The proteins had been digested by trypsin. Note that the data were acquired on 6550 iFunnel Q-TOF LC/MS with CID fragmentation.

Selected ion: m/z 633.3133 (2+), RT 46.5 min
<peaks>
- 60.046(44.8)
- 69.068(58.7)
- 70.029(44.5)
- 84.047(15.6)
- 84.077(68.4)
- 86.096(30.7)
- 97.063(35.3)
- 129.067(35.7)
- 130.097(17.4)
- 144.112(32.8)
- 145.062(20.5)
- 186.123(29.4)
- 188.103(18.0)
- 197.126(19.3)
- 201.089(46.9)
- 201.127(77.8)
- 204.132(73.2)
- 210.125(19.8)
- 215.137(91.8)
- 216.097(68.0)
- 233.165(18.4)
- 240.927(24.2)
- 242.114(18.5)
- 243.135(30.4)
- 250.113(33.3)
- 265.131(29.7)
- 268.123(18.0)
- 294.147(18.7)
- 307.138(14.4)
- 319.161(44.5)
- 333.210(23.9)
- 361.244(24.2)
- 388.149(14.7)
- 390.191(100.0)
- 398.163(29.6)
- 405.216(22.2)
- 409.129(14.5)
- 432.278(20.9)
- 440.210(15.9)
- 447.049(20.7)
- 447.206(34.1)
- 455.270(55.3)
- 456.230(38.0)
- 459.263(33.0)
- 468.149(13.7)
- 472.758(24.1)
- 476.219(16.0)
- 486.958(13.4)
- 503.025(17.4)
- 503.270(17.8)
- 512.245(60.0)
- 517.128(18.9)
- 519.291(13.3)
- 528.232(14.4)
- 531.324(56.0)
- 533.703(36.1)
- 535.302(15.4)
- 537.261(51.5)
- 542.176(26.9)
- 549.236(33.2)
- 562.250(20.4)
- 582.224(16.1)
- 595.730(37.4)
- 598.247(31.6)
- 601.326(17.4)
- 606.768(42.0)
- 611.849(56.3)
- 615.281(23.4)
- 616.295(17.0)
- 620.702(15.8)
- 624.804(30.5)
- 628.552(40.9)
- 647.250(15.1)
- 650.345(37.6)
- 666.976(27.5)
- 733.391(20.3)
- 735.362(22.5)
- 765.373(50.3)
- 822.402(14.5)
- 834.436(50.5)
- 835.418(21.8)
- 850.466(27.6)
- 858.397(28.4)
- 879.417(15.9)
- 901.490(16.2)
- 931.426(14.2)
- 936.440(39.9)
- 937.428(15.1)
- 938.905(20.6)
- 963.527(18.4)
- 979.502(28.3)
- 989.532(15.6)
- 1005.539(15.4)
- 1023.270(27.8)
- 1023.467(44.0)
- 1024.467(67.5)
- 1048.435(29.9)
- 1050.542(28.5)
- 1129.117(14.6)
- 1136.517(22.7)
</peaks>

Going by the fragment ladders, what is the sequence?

Precursor m/z 633.3133, charge 2+, neutral mass 1264.612 Da.

We read the y series from the C-terminus, starting from water plus a proton (19.018):
y2 204.132: +185.114 = a gap consistent with G + K
y3 319.161: +115.029 = D
y4 390.191: +71.030 = A
y5 537.261: +147.070 = F
y6 650.345: +113.084 = L/I
y7 765.373: +115.028 = D
y8 879.417: +114.044 = N
y9 936.440: +57.023 = G
y10 1023.467: +87.027 = S
How far from the last y ion to MH+? 242.15 = a gap consistent with K + N

That gives <242.15>SGNDLFAD<185.114>; these steps do not settle the rest. Mass does not tell L from I, so L stands for either.

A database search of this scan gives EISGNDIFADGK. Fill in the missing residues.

Gap 242.15 -> EI (242.127)
Gap 185.114 -> GK (185.116)
Its calculated mass is 1264.594 Da, and the precursor gives 1264.612.

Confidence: strong, 90%
Peak labels: y4 390.19, a2 215.14, y2 204.13, y10(2+) 512.25, y5 537.26, y7 765.37, y3 319.16, y10 1023.47, y9 936.44, y6 650.35, b6-18 598.25, Imm-L/I 86.10, b2 243.14, y2-18 186.12, b8-18 858.40, y8 879.42, y8(2+) 440.21
Likely co-fragmented peptide: TNAENEFVTIK/2 at m/z 633.32, with b2 216.10, y3 361.24, y7 850.47, y8 979.50, y9 1050.54